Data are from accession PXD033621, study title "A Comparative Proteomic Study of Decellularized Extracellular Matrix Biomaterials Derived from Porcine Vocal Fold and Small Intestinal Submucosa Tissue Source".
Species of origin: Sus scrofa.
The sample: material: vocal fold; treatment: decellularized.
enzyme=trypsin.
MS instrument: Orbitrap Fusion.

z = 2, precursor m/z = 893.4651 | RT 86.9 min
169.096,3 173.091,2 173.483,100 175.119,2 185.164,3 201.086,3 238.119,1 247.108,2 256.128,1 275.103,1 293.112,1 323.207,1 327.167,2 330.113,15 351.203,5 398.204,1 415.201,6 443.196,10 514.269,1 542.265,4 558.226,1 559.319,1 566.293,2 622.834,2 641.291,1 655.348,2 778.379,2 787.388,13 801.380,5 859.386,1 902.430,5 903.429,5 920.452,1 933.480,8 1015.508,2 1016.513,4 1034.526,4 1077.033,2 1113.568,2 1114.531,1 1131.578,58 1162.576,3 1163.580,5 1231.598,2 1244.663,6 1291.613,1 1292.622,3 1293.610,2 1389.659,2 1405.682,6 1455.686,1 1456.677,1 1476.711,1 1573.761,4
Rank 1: VIPAC[Carboxymethyl]LPTPNYVVADR
Estimated probability: 0.99
Modified residues: carboxymethylation on C5
Chemical formula: C80H128N20O24S
Monoisotopic mass: 1784.9131 Da
Precursor error: +1.4 ppm
Order not shown by the fragments: V1-I2, P9-Y11, V12-D15
Fragment ions: 1131.578 y10, 330.113 internal-PAC[Carboxymethyl], 787.388 y14 2+, 443.196 internal-IPAC[Carboxymethyl], 933.480 y8, 1244.663 y11, 1405.682 y12, 542.265 b5, 1573.761 y14, 1016.513 y9-H2O, 1034.526 y9, 185.164 a2, 566.293 y10 2+, 175.119 y1, 1113.568 y10-H2O, 655.348 b6, 778.379 y14-H2O 2+, 622.834 y11 2+, 1476.711 y13, 641.291 internal-PAC[Carboxymethyl]LPT, 559.319 y5, 514.269 a5
Probably co-isolated: AEEYEFLTPMEEAPK (2+, m/z 892.41): 201.086 b2, 801.380 y7, 902.430 y8, 1015.508 y9, 1162.576 y10